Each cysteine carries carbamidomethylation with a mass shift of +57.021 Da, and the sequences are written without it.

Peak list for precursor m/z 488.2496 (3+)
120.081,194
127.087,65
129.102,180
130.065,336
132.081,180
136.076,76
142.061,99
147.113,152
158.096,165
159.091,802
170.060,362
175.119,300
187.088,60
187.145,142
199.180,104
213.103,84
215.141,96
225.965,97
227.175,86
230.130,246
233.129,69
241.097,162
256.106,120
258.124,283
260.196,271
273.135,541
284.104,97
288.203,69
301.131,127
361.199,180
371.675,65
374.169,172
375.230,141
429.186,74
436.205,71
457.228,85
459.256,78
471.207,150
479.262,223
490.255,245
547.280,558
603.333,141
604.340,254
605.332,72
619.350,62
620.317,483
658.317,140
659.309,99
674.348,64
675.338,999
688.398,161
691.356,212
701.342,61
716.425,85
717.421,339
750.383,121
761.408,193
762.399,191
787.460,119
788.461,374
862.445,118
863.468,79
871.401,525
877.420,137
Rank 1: SSQAIVDAAMNSLR 90%
Mods: none
Bonds covered: 8 of 13
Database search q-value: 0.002
Precursor neutral mass: 1461.727 Da
Fragment assignments: y1 175.119 | y2 288.203 | b4 374.169 | y3 375.230 | y5 620.317 | y6 691.356 | b7 701.342 | y7 762.399 | y8 877.420

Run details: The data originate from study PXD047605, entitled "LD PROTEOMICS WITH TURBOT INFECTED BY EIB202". Source organism: Scophthalmus maximus. Recorded for this sample: material: liver lipid droplets; time: 48 hours post-injection; treatment: PBS injection (control). Proteins were proteolysed with trypsin. Instrument and fragmentation method: Q Exactive HF, HCD.